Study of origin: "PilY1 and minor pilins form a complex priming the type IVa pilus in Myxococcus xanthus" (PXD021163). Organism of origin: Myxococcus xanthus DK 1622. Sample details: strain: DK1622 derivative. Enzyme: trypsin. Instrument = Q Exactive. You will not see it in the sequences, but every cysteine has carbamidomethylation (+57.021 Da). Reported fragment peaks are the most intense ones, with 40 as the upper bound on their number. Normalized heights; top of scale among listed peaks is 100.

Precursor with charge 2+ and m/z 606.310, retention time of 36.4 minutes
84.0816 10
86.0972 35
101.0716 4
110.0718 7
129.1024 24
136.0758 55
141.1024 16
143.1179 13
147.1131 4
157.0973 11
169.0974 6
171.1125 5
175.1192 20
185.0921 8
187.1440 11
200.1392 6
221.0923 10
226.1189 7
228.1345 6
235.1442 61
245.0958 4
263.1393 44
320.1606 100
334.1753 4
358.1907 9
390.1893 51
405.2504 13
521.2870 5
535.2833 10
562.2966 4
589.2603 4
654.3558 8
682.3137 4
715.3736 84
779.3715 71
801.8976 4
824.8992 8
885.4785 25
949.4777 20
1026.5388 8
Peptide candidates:
- VYGLPM[Oxidation]STATR 99%
Mods: oxidation on M6; Molecular formula: C52H86N14O17S; Calculated monoisotopic mass: 1210.6016 Da; Matched intensity: 78%; Species: Myxococcus xanthus; Residues the ladder does not order: V1-Y2, S7-T10
Fragment matches:
* 86.0972 = imm(L/I)
* 136.0758 = imm(Y)
* 143.1179 = internal GL-CO
* 171.1125 = internal GL
* 175.1192 = y1
* 221.0923 = internal YG
* 235.1442 = a2
* 245.0958 = internal PM[Oxidation]
* 263.1393 = b2
* 320.1606 = b3
* 334.1753 = internal YGL
* 358.1907 = y7-CH4SO²⁺
* 390.1893 = y7²⁺
* 535.2833 = y5
* 682.3137 = y6
* 715.3736 = y7-CH4SO
* 779.3715 = y7
* 885.4785 = y9-CH4SO
* 949.4777 = y9